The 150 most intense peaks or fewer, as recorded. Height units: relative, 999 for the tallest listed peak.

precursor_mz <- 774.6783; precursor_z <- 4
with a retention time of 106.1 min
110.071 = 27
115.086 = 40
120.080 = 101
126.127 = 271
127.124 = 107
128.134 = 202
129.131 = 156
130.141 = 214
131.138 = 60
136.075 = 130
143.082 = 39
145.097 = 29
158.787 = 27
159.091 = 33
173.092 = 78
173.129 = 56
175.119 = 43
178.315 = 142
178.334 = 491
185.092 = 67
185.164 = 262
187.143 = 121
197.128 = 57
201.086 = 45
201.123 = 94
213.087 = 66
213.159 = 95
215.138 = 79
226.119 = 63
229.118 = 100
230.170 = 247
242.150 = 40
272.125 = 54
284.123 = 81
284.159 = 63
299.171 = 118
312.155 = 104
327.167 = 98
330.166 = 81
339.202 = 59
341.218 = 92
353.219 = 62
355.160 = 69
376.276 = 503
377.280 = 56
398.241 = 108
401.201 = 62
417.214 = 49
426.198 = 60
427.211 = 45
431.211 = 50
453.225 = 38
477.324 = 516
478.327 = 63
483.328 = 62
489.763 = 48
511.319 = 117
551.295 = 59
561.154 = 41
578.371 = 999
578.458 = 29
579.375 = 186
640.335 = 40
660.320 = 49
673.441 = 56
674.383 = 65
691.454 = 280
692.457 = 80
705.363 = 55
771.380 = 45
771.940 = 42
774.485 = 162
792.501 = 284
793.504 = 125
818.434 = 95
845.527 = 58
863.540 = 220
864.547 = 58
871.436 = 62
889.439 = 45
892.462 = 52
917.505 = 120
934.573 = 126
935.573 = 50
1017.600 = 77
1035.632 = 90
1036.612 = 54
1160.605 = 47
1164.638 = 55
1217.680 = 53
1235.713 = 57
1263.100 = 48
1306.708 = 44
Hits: {"VIQGLYSGVTTVELDTLAAETAATLTTK[TMT6plex]": 0.99}
Elemental formula: C134[13C]4H232N31[15N]O47
Calculated mass: 3094.6852 Da
Share of listed intensity explained: 74%
Source protein: Ribonucleoside-diphosphate reductase large subunit (RRM1, P23921)
Location: 43-70
Protein's organism: Homo sapiens
Peak identities: 578.37 = y3; 477.32 = y2; 376.28 = y1; 792.50 = y5; 691.45 = y4; 126.13 = tag reporter; 185.16 = a2; 230.17 = cleaved tag; 863.54 = y6; 130.14 = tag reporter; 128.13 = tag reporter; 579.38 = y3 13C; 129.13 = tag reporter; 136.08 = imm(Y); 934.57 = y7; 793.50 = y5 13C; 187.14 = int TL-CO; 917.51 = b9; 299.17 = int IQG; 511.32 = b5; 398.24 = b4; 127.12 = tag reporter; 312.16 = int TVE-H2O; 229.12 = int VE; 213.16 = b2; 818.43 = b8; 201.12 = int VT; 341.22 = b3; 1035.63 = y8; 330.17 = int TVE; 692.46 = y4 13C; 215.14 = int TL; 173.09 = int TA; 1017.60 = y8-H2O; 674.38 = b6; 478.33 = y2 13C; 401.20 = int DTLA; 483.33 = a5; 131.14 = tag reporter; 864.55 = y6 13C; 845.53 = y6-H2O; 1235.71 = y10; 197.13 = int TL-H2O; 377.28 = y1 13C; 173.13 = int VT-CO; 673.44 = y4-H2O; 272.13 = int AAE; 1217.68 = y10-H2O; 935.57 = y7 13C; 431.21 = int TTVE; 201.09 = int AE; 115.09 = int AA-CO; 242.15 = int IQ; 143.08 = int AA; 145.10 = int TA-CO

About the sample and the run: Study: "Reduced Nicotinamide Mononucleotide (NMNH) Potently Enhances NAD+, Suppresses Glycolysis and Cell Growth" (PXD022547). Organism of origin: Homo sapiens. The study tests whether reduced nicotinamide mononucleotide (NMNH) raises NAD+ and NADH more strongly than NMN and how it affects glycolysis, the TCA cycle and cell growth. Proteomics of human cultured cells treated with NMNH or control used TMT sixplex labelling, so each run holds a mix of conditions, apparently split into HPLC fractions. Sample conditions: material: cultured cells. Proteins were digested with trypsin. Setup: Orbitrap Fusion Lumos, HCD.